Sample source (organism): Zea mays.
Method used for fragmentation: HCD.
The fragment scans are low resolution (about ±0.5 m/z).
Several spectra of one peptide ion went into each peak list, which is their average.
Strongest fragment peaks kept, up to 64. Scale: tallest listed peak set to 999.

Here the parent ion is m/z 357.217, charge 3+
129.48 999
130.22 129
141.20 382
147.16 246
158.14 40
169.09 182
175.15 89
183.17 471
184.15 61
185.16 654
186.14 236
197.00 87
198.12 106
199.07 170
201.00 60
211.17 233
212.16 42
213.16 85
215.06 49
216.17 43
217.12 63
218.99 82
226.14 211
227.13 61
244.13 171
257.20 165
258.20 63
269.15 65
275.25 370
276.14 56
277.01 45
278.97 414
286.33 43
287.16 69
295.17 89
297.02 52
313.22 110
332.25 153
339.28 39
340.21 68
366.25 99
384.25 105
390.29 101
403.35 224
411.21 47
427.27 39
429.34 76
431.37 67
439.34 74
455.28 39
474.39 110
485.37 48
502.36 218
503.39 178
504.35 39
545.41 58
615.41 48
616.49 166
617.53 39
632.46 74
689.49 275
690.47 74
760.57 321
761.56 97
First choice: VIPAGSAAAGKK
Conf.: near certain
Matched intensity: 31%
From protein: Small ribosomal subunit protein uS17 (RPS11, P25460)
Location: 143-154
Taxon: Zea mays
Order not shown by the fragments: V1-I2
Matched peaks: 147.16 y(1), 185.16 a(2), 213.16 b(2), 275.25 y(2), 332.25 y(3), 403.35 y(4), 429.34 y(10)(2+), 474.39 y(5), 545.41 y(6), 615.41 y(7)-NH3, 632.46 y(7), 689.49 y(8), 690.47 y(8) isotope, 760.57 y(9), 761.56 y(9) isotope